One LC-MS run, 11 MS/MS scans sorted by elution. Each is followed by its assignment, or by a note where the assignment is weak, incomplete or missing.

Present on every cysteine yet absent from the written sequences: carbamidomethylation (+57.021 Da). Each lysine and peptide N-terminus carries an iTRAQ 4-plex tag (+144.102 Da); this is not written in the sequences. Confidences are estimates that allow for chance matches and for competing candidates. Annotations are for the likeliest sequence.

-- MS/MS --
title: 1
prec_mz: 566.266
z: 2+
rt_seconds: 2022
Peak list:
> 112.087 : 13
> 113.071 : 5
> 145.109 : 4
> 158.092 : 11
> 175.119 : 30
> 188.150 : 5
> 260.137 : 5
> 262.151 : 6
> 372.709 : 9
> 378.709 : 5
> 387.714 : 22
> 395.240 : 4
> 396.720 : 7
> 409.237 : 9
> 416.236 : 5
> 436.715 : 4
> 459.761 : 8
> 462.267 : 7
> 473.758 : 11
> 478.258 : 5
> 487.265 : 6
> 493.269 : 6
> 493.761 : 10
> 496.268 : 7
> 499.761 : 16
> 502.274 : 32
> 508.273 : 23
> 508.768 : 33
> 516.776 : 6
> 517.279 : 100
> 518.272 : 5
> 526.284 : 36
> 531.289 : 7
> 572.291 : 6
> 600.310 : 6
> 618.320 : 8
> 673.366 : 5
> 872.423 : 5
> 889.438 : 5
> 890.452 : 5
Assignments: 175.119 = y1+; 262.151 = y2+; 462.267 = y4+; 260.137 = b1+; 416.236 = b2+; 158.092 = y1-NH3+; 531.289 = y5-H3PO4+; 618.320 = y6-H3PO4+; 387.714 = y7-H3PO4++; 572.291 = b4-H3PO4+; 517.279 = parent-H3PO4++; 112.087 = imm(R-NH3); 145.109 = tag ion
Rank 1: DRSS[Phospho]LSSR (very likely); alternatively DRS[Phospho]SLSSR (long shot); alternatively DRSSLS[Phospho]SR (long shot)
These differ only in where the modification sits.

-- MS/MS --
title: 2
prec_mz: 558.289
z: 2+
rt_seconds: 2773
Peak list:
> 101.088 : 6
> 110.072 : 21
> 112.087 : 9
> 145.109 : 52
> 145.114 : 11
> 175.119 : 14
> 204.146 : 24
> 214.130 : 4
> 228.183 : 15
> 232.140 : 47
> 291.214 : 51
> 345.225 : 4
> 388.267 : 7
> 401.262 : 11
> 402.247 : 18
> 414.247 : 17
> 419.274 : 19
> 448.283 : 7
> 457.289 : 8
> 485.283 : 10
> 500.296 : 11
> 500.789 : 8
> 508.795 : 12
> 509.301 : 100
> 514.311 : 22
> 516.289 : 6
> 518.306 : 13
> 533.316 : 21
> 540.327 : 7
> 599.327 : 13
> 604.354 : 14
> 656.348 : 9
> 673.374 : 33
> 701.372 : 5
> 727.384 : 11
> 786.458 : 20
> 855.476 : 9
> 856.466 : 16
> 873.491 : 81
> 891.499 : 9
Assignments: 291.214 = y1+; 419.274 = y2+; 533.316 = y3+; 604.354 = y4+; 232.140 = b1+; 345.225 = b2+; 401.262 = y2-H2O+; 402.247 = y2-NH3+; 516.289 = y3-NH3+; 673.374 = y5-H3PO4+; 786.458 = y6-H3PO4+; 414.247 = b3-H3PO4+; 485.283 = b4-H3PO4+; 599.327 = b5-H3PO4+; 727.384 = b6-H3PO4+; 204.146 = a1+; 509.301 = parent-H3PO4++; 145.109 = tag ion
Rank 1: SIS[Phospho]ANQK (near certain)

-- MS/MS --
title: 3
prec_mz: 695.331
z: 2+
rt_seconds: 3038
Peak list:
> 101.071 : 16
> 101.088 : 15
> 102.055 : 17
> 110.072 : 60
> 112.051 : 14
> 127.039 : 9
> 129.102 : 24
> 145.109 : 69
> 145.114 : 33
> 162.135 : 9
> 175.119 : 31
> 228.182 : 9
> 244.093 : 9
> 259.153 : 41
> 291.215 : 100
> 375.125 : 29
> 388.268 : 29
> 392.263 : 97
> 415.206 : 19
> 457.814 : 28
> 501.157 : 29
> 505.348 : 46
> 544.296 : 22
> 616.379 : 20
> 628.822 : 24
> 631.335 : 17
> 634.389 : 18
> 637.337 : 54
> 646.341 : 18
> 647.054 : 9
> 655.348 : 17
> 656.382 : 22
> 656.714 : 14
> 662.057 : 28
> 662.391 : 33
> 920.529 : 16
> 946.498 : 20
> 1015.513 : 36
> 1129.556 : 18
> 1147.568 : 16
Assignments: 291.215 = y1+; 392.263 = y2+; 505.348 = y3+; 634.389 = y4+; 259.153 = b1+; 616.379 = y4-H2O+; 946.498 = y7-H3PO4+; 415.206 = b3-H3PO4+; 646.341 = parent-H3PO4++; 102.055 = imm(E); 145.109 = tag ion
Rank 1: NSS[Phospho]NEELTK (very likely); alternatively NS[Phospho]SNEELTK (long shot)
These differ only in where the modification sits.

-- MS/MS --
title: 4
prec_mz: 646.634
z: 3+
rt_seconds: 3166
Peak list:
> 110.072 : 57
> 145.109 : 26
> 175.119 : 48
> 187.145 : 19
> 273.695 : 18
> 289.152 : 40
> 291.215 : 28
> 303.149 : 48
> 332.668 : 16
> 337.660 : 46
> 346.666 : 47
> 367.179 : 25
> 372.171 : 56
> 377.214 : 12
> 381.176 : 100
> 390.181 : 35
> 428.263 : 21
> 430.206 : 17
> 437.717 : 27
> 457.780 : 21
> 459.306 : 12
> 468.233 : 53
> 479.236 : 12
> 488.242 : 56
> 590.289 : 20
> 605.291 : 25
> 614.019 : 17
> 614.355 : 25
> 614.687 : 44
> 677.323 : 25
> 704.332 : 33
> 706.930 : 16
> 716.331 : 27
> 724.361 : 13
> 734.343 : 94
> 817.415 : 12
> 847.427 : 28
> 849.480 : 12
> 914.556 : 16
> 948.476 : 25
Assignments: 175.119 = y1+; 377.214 = y3+; 468.233 = b3+; 605.291 = b4+; 303.149 = b4++; 346.666 = b5++; 390.181 = b6++; 590.289 = y6-H3PO4+; 677.323 = y7-H3PO4+; 734.343 = y8-H3PO4+; 847.427 = y9-H3PO4+; 948.476 = y10-H3PO4+; 337.660 = b5-H2O++; 381.176 = b6-H2O++; 437.717 = b7-H2O++; 488.242 = b8-H2O++; 110.072 = imm(H); 145.109 = tag ion
Rank 1: HADHSSLTLGSGSS[Phospho]TTR (likely); alternatively HADHSSLTLGSGS[Phospho]STTR (long shot)
These differ only in where the modification sits.

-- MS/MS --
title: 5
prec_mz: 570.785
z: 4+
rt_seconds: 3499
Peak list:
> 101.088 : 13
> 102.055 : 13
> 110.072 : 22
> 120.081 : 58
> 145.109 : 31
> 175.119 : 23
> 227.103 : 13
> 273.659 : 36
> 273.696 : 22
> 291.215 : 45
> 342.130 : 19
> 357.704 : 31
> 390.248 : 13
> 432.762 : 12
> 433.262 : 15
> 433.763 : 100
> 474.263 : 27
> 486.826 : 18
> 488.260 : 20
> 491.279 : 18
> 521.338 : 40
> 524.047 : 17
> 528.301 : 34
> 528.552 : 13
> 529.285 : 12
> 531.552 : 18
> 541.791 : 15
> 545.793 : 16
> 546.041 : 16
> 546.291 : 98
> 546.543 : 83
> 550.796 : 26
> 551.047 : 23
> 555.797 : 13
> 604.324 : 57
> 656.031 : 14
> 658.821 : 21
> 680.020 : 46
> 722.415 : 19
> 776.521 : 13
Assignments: 291.215 = y1+; 390.248 = y4++; 433.763 = y5++; 491.279 = y6++; 555.797 = y7++; 604.324 = y8++; 273.659 = b4++; 528.301 = b4-H2O+; 529.285 = b4-NH3+; 357.704 = b6-H3PO4++; 488.260 = b9-H3PO4++; 658.821 = b12-H3PO4++; 546.291 = parent-H3PO4++++; 227.103 = int PE; 342.130 = int PED; 102.055 = imm(E); 120.081 = imm(F); 145.109 = tag ion; 546.543 = parent-H3PO4++++ isotope
Rank 1: ASSRVS[Phospho]GGFPEDSSKEK (very likely)

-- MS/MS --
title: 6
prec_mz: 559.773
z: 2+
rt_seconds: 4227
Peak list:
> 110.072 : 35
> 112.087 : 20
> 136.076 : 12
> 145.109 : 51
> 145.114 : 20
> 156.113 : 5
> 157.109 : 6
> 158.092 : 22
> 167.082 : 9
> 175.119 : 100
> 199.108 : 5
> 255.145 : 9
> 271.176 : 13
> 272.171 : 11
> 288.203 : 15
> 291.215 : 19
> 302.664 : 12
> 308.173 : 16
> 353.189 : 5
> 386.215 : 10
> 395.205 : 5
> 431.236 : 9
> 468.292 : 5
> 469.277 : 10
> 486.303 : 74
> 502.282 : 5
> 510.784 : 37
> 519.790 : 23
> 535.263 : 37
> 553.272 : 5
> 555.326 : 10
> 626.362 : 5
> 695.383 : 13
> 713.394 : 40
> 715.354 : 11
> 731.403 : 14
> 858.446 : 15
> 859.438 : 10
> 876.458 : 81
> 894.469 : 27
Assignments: 175.119 = y1+; 288.203 = y2+; 486.303 = y4+; 308.173 = b1+; 395.205 = b2+; 157.109 = y1-H2O+; 158.092 = y1-NH3+; 271.176 = y2-NH3+; 468.292 = y4-H2O+; 469.277 = y4-NH3+; 555.326 = y5-H3PO4+; 626.362 = y6-H3PO4+; 713.394 = y7-H3PO4+; 535.263 = b4-H3PO4+; 510.784 = parent-H3PO4++; 199.108 = int PT; 112.087 = imm(R-NH3); 136.076 = imm(Y); 145.109 = tag ion
Rank 1: YSAS[Phospho]PTLR (near certain)

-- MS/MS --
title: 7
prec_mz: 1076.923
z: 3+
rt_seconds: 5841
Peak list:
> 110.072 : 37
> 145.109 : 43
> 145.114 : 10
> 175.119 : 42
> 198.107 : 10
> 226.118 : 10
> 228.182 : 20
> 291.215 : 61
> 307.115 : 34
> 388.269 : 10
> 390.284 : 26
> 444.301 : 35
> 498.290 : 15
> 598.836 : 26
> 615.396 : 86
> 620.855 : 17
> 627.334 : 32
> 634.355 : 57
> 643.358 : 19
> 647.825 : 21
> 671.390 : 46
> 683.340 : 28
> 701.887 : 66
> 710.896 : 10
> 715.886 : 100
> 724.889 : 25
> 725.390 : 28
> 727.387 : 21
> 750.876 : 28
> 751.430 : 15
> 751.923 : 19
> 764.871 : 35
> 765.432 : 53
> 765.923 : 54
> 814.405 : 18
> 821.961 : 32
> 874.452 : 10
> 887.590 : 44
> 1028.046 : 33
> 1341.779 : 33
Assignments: 291.215 = y1+; 390.284 = y2+; 615.396 = y4+; 887.590 = y5+; 444.301 = y5++; 1341.779 = y9+; 671.390 = y9++; 647.825 = b8++; 683.340 = b9++; 764.871 = b10++; 814.405 = b11++; 498.290 = b3-H3PO4+; 627.334 = b4-H3PO4+; 598.836 = b8-H3PO4++; 634.355 = b9-H3PO4++; 715.886 = b10-H3PO4++; 765.432 = b11-H3PO4++; 821.961 = b12-H3PO4++; 226.118 = int PQ; 727.387 = int PQNDK; 145.109 = tag ion
Rank 1: RQS[Phospho]EPAKEAYVIFPQNDKPQVK (very likely)

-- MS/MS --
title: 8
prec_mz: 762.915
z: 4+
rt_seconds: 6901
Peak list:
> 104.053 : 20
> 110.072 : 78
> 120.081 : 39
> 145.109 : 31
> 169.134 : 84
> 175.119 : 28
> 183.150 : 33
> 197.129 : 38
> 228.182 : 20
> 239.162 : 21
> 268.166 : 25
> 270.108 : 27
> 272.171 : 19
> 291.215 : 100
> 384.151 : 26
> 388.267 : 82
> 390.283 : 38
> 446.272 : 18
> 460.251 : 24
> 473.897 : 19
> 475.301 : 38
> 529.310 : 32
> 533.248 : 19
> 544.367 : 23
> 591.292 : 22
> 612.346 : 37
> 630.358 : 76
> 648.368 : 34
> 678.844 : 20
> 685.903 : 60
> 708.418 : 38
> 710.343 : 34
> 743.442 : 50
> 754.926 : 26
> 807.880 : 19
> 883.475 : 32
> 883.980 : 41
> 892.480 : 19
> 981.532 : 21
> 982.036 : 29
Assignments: 175.119 = y1+; 272.171 = y2+; 544.367 = y3+; 685.903 = y10++; 446.272 = b3+; 648.368 = b5+; 892.480 = y15-H3PO4++; 529.310 = b4-H2O+; 630.358 = b5-H2O+; 743.442 = b6-H2O+; 268.166 = int PVA; 145.109 = tag ion
Rank 1: STLTTLPLPVAEGSS[Phospho]PGKAEAEKPR (likely); alternatively STLTTLPLPVAEGS[Phospho]SPGKAEAEKPR (long shot)
These differ only in where the modification sits.

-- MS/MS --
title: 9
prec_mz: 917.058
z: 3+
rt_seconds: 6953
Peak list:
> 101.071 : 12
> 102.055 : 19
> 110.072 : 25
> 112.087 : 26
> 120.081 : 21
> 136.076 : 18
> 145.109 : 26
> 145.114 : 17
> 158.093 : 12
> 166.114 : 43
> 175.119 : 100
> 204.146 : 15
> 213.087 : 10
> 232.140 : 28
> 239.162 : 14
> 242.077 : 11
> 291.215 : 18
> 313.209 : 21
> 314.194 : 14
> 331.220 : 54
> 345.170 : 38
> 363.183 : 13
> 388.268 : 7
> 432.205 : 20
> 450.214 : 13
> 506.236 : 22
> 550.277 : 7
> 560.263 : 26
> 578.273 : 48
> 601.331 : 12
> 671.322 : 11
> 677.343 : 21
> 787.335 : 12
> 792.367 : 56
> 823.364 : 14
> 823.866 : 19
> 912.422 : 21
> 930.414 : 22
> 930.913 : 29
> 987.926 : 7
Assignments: 175.119 = y1+; 331.220 = y2+; 166.114 = y2++; 345.170 = y5++; 232.140 = b1+; 363.183 = b2+; 450.214 = b3+; 578.273 = b4+; 677.343 = b5+; 792.367 = b6+; 158.093 = y1-NH3+; 313.209 = y2-H2O+; 314.194 = y2-NH3+; 671.322 = y5-H2O+; 787.335 = y6-NH3+; 823.364 = y14-H3PO4++; 930.414 = y16-H3PO4++; 987.926 = y17-H3PO4++; 432.205 = b3-H2O+; 560.263 = b4-H2O+; 204.146 = a1+; 550.277 = a4+; 101.071 = imm(Q); 102.055 = imm(E); 112.087 = imm(R-NH3); 145.109 = tag ion; 823.866 = y14-H3PO4++ isotope; 930.913 = y16-H3PO4++ isotope
Rank 1: SMSQVDVDS[Phospho]GIENMEVDENDRR (very likely)

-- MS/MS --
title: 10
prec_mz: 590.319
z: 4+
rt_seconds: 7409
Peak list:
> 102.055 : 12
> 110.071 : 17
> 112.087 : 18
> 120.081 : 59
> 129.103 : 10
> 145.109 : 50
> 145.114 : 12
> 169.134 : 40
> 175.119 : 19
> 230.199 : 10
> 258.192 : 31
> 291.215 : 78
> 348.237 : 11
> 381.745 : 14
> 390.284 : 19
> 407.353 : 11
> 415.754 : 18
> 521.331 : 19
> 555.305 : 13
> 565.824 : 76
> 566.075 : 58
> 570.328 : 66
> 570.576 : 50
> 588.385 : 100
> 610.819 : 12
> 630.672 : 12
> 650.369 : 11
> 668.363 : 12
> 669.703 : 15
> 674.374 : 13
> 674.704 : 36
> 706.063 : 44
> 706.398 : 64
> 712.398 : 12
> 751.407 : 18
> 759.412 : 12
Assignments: 291.215 = y1+; 390.284 = y2+; 588.385 = y4+; 521.331 = y8++; 650.369 = y10++; 759.412 = y12++; 258.192 = b1+; 415.754 = b6-H3PO4++; 230.199 = a1+; 565.824 = parent-H3PO4++++; 102.055 = imm(E); 112.087 = imm(R-NH3); 120.081 = imm(F); 145.109 = tag ion; 566.075 = parent-H3PO4++++ isotope
Rank 1: LLS[Phospho]FRSMEETRPVPTVK (likely); alternatively LLSFRS[Phospho]MEETRPVPTVK (long shot)
These differ only in where the modification sits.

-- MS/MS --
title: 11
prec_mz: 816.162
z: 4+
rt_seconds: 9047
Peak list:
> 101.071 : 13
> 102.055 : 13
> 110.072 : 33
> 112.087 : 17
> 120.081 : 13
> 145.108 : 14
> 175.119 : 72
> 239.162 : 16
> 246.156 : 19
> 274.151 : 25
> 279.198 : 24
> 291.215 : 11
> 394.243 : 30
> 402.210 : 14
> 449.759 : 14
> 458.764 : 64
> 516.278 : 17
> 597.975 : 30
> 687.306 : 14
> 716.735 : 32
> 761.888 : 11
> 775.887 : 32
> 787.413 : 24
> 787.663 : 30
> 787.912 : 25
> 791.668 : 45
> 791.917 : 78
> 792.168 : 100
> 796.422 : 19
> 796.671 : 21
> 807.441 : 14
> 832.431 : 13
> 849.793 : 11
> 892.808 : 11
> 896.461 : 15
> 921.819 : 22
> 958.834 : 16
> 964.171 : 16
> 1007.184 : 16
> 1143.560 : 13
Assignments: 175.119 = y1+; 279.198 = y4++; 394.243 = y6++; 458.764 = y7++; 516.278 = y8++; 807.441 = y13++; 716.735 = y17+++; 274.151 = b1+; 402.210 = b2+; 449.759 = y7-H2O++; 1143.560 = y9-NH3+; 687.306 = b5-H3PO4+; 775.887 = b12-H3PO4++; 832.431 = b13-H3PO4++; 896.461 = b14-H3PO4++; 246.156 = a1+; 791.668 = parent-H3PO4++++; 101.071 = imm(Q); 102.055 = imm(E); 110.072 = imm(H); 112.087 = imm(R-NH3); 145.108 = tag ion; 791.917 = parent-H3PO4++++ isotope; 792.168 = parent-H3PO4++++ 2nd isotope
Rank 1: EQS[Phospho]ESLSELRQHLQLVEDETELLRR (likely); alternatively EQSES[Phospho]LSELRQHLQLVEDETELLRR (long shot); alternatively EQSESLS[Phospho]ELRQHLQLVEDETELLRR (long shot)
These differ only in where the modification sits.

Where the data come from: Source organism: Mus musculus. Experimental condition: material: primary astrocytes; extract: singly phosphorylated peptides; fraction: 2. The digestion used trypsin. Run on Q Exactive.